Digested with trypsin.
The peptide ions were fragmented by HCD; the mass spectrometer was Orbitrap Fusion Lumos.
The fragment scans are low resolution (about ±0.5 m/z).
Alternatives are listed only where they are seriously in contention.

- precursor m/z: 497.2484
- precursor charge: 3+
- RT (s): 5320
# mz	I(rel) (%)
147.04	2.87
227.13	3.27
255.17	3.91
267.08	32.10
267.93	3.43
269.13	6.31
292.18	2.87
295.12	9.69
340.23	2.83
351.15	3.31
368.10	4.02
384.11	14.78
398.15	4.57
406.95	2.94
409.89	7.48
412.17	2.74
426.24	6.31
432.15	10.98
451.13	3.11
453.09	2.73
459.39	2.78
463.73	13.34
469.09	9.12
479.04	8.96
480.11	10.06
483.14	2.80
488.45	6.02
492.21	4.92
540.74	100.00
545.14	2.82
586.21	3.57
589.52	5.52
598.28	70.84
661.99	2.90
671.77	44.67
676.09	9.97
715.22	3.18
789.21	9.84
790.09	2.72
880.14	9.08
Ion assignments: 147.04 -> y1, 432.15 -> y4, 545.14 -> y5, 676.09 -> y6, 789.21 -> y7, 463.73 -> y8++, 492.21 -> y9++, 540.74 -> y10++, 598.28 -> y11++, 671.77 -> y12++, 295.12 -> b2, 409.89 -> b3, 351.15 -> b6++, 267.08 -> a2, 479.04 -> a4, 790.09 -> y7 isotope
Putative peptide: FFDPGHIMLPGMK
Certainty: 0.99
Calculated monoisotopic mass: 1488.7258 Da
Error: -1.6 ppm
Share of listed intensity explained: 74%
Bond coverage: 10 of 12